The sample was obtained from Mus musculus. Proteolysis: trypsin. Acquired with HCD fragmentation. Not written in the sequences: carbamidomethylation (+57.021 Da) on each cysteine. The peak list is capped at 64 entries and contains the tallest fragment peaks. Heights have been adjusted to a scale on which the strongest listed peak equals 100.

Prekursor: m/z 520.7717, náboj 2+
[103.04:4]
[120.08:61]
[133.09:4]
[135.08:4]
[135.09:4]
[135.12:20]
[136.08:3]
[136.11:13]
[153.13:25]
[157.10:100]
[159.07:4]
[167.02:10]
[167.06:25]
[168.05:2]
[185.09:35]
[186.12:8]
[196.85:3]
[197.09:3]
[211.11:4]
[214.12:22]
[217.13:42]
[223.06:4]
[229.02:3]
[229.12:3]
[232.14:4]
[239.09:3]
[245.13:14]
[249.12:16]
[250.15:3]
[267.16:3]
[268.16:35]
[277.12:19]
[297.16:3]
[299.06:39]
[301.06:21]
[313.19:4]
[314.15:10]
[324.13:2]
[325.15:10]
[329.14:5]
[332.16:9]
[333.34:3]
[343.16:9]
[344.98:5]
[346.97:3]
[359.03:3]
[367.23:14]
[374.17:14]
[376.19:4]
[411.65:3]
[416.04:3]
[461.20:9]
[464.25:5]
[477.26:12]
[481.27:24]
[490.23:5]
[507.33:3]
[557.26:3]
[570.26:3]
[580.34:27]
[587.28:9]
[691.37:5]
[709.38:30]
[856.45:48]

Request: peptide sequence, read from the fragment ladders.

At charge 2+, a precursor m/z of 520.7717 gives a neutral mass of 1039.529 Da.

y fragments, read from the C-terminus, starting with one water and one proton (19.018):
y1 153.13: +134.11 = K(+6.02)
y2 268.16: +115.03 = D
y3 367.23: +99.07 = V
y4 481.27: +114.04 = N
y5 580.34: +99.07 = V
y6 709.38: +129.04 = E
y7 856.45: +147.07 = F
Last y ion to whole peptide (MH+): 184.09 = a mass that would fit P + S

b ions: N-terminus first, starting mass one proton (1.007):
b2 185.09: +184.08 = a mass that would fit P + S
b3 332.16: +147.07 = F
b4 461.20: +129.04 = E

That gives [184.08]FEVNVDK[+6.0201]; these steps do not settle the rest.

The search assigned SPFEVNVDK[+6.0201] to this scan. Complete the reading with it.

184.08: SP, 184.085 by calculation
The peptide's calculated mass is 1039.528 Da.

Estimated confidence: 0.99
Annotated peaks: imm F = 120.08, y1-H2O+ = 135.12, y1-NH3+ = 136.11, y1+ = 153.13, a2+ = 157.10, b2+ = 185.09, VN-CO internal = 186.12, EV-H2O internal = 211.11, VN internal = 214.12, PF-CO internal = 217.13, EV internal = 229.12, PF internal = 245.13, FE-CO internal = 249.12, y2-H2O+ = 250.15, y2+ = 268.16, FE internal = 277.12, VNV internal = 313.19, b3-H2O+ = 314.15, EVN-H2O internal = 325.15, NVD internal = 329.14, b3+ = 332.16, EVN internal = 343.16, y3+ = 367.23, PFE internal = 374.17, FEV internal = 376.19, b4+ = 461.20, y4-NH3+ = 464.25, y8++ = 477.26, y4+ = 481.27, FEVN internal = 490.23, y5+ = 580.34, PFEVN internal = 587.28, y6-H2O+ = 691.37, y6+ = 709.38, y7+ = 856.45